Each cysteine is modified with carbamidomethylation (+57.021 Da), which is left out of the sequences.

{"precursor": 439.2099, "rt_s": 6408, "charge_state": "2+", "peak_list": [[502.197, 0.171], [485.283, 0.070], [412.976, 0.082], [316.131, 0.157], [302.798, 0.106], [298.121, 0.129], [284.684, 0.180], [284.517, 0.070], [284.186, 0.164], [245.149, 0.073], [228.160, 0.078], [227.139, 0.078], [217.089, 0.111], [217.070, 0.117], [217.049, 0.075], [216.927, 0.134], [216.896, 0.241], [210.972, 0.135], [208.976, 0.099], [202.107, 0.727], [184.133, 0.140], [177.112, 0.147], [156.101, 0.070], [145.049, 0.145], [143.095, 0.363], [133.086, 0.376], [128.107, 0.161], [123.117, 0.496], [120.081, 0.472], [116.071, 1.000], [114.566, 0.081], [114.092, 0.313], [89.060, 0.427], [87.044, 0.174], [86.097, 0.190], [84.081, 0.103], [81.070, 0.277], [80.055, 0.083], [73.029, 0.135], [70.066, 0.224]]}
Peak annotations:
y1 +P	116.071
b1 +(ac)-I	156.101
b2 +C	316.131
b4 +EG	502.197
b2-H2O	298.121
a1	128.107
immonium P	70.066
immonium L/I	86.097
immonium F	120.081
Match: (ac)-ICEGLFP, strong, 90%
Precursor error: +0.1 ppm
Backbone bonds with an ion: 4 of 6
Organism: Mus musculus
Precursor neutral mass: 876.405 Da

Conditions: The sample comes from Mus musculus. Sample details: strain: C57BL/6; material: jejunum enterocytes. Peptides were generated by digestion with trypsin. Fragmented using HCD.